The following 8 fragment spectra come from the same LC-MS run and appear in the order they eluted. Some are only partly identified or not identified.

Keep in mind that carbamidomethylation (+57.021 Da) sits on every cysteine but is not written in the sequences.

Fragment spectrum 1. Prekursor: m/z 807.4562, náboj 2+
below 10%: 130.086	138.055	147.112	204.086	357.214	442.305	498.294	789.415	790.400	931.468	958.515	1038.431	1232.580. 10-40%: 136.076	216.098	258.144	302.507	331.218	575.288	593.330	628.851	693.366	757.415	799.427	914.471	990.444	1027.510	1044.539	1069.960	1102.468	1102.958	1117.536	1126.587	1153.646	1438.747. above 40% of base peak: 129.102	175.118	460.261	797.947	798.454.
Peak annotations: 175.118 [y1], 331.218 [y2], 460.261 [y3], 575.288 [y4], 931.468 [y7], 1044.539 [y8], 628.851 [y10++], 693.366 [y11++], 757.415 [y12++], 357.214 [b3], 1153.646 [b10], 1027.510 [y8-NH3], 1126.587 [y9-NH3], 797.947 [p-H2O++], 258.144 [int(KE)], 798.454 [p-H2O++ iso1]
Best match: VKELVLQVEDERR at M+1 99%
Matched intensity: 53%; Cleavages seen: 9 of 12; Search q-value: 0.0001

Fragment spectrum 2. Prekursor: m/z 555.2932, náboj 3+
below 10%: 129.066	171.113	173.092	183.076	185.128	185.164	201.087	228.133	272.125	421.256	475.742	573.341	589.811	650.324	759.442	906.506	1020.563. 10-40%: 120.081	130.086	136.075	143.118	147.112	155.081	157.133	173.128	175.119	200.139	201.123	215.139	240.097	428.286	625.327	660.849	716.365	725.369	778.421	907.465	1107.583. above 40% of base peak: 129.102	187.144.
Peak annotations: 147.112 [y1], 759.442 [y6], 906.506 [y7], 201.087 [b2], 129.102 [y1-H2O], 130.086 [y1-NH3], 183.076 [b2-H2O], 173.092 [a2], 120.081 [imm(F)]
Best match: EAEQVSLFDIQQKK at M+1 75% / EAEQ(+0.98)VSLFDIQQKK 10%
Deamidation and a 13C precursor both add about 1 Da.

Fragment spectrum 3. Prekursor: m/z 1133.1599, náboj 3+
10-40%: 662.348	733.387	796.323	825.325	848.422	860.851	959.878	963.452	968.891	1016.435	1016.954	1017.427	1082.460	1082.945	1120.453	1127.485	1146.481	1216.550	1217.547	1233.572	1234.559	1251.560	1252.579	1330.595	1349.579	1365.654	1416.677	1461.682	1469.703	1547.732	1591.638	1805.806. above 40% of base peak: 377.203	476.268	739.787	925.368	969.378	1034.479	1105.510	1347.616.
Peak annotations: 377.203 [y3], 476.268 [y4], 662.348 [y5], 733.387 [y6], 848.422 [y7], 963.452 [y8], 1034.479 [y9], 1105.510 [y10], 1233.572 [y11], 1347.616 [y12], 1547.732 [y14], 1805.806 [y16], 825.325 [b8], 1120.453 [b11], 739.787 [b14++], 1591.638 [b15], 796.323 [b15++], 860.851 [b16++], 925.368 [b17++], 968.891 [b18++], 1082.460 [b20++], 1146.481 [b21++], 1216.550 [y11-NH3], 1330.595 [y12-NH3], 959.878 [b18-H2O++], 1016.435 [b19-H2O++], 1217.547 [y11-NH3 iso1]
Best match: DGAGSHNWGTHNDEIEESLNQAADDAWVTEK at M+1 99%
Matched intensity: 74%; Cleavages seen: 17 of 30; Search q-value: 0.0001

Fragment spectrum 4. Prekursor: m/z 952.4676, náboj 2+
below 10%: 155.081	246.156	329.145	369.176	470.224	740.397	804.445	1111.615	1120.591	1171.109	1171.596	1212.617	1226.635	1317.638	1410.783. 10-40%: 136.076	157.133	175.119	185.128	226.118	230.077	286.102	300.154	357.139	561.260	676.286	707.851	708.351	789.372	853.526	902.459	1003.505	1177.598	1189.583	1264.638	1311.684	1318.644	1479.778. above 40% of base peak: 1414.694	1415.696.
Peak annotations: 175.119 [y1], 246.156 [y2], 561.260 [y5], 676.286 [y6], 789.372 [y7], 902.459 [y8], 1003.505 [y9], 1189.583 [y10], 1317.638 [y12], 1414.694 [y13], 707.851 [y13++], 185.128 [b2], 300.154 [b3], 1226.635 [b12], 369.176 [b4-H2O], 470.224 [b5-H2O], 157.133 [a2], 155.081 [int(PG)], 226.118 [int(PGA)], 708.351 [y13++ iso1], 1318.644 [y12 iso1], 1415.696 [y13 iso1]
Best match: ALDSTPGAWTLIDGEEAR at M+2 99%
Matched intensity: 69%; Cleavages seen: 12 of 17; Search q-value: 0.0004

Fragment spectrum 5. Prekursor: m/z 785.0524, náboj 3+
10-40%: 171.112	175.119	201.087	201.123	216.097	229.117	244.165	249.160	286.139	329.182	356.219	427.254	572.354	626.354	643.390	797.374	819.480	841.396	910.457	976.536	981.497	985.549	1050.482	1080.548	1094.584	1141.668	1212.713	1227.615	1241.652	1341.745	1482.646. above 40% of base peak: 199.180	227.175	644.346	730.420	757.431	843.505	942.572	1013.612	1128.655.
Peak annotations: 175.119 [y1], 644.346 [y6], 757.431 [y7], 985.549 [y9], 1050.482 [b10], 1482.646 [b13], 427.254 [y8-NH3++], 244.165 [a3]
Best match: ASLSDHPVNEWMDILGNGQLR at M+1 90%
Matched intensity: 18%; Cleavages seen: 6 of 20; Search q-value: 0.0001

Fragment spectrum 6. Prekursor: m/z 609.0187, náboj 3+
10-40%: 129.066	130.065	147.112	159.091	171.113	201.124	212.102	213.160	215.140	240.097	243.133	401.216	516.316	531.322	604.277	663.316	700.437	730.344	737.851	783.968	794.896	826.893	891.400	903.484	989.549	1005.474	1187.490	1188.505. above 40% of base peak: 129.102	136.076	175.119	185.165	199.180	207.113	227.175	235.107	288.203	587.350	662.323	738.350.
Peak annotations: 175.119 [y1], 288.203 [y2], 516.316 [y4], 587.350 [y5], 700.437 [y6], 783.968 [y13++], 240.097 [b2-H2O]
Best match: EQFLHLKEVIAEVLR at M+1 90%
Matched intensity: 21%; Cleavages seen: 6 of 14; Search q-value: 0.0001

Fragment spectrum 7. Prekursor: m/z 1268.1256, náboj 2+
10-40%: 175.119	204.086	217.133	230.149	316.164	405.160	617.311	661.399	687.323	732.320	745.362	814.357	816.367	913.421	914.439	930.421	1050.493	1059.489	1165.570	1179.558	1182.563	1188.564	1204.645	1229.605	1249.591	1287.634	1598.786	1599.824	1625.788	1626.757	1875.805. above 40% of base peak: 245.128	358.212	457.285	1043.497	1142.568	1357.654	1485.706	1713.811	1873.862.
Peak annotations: 661.399 [y6], 230.149 [b2], 687.323 [b7], 816.367 [b8], 930.421 [b10], 1043.497 [b11], 1142.568 [b12], 1229.605 [b13], 1357.654 [b15], 1485.706 [b17], 1598.786 [b18], 1713.811 [b19], 1873.862 [b20], 1059.489 [b22++], 1165.570 [b24++], 1287.634 [y13-H2O], 1050.493 [b22-H2O++], 217.133 [int(PF-CO)], 245.128 [int(PF)], 358.212 [int(PFL)], 405.160 [int(CPF)]
Best match: TKPSSADEGGIVSGAGALDCPFLVVS at M+1 99%
Matched intensity: 61%; Cleavages seen: 14 of 25; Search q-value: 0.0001

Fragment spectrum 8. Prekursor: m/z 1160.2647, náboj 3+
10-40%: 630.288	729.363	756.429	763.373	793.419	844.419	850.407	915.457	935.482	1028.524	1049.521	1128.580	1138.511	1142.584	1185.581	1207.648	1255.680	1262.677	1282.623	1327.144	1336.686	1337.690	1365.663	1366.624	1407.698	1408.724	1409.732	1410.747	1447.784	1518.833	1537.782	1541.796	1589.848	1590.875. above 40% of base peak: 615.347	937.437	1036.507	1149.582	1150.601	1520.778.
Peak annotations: 763.373 [y6], 850.407 [y7], 937.437 [y8], 1036.507 [y9], 1149.582 [y10], 1262.677 [y11], 1409.732 [y12], 1537.782 [y13], 1207.648 [b12], 1336.686 [b13], 1520.778 [y13-NH3], 1337.690 [b13 iso1], 1410.747 [y12 iso1]
Best match: LKNPPTDAISAVEFGPNSTQFLLVSSWDSTVR at M+2 65% / LKNPPTDAISAVEFGPN(+0.98)STQFLLVSSWDSTVR at M+1 15% / LKN(+0.98)PPTDAISAVEFGPNSTQFLLVSSWDSTVR at M+1 10%
Deamidation and a 13C precursor both add about 1 Da.

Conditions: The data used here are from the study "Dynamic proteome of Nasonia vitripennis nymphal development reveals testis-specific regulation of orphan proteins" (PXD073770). Species: Nasonia vitripennis. Digestion enzyme: trypsin. Mass spectrometer used: Q Exactive HF.